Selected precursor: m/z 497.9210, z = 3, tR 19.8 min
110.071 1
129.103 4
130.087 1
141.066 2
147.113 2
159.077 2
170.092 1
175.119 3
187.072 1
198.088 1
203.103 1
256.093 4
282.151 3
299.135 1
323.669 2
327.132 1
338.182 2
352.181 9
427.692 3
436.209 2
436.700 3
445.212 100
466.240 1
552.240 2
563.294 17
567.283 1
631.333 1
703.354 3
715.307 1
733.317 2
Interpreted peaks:
y1: 147.113
y9^2: 567.283
y10^2: 631.333
y1-18: 129.103
y1-17: 130.087
a2: 203.103
immonium H: 110.071
Putative peptide: TEKHESQKDYVK (strong)
Chemical formula: C64H102N18O23 | Calculated monoisotopic mass: 1490.7365 Da | Precursor error: +3.1 ppm | From protein: Src substrate cortactin (CTTN, Q14247) | Position in protein: 219-230 | Residues whose order the peaks leave open: T1-E2, H4-V11

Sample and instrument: Taxon: Homo sapiens. Sample conditions: material: anti-Flag immunoprecipitate from whole-cell lysate; extract: Flag affinity pull-down, SDS-PAGE gel bands. Proteins were digested with trypsin. MS instrument: Q Exactive HF | fragmentation: HCD.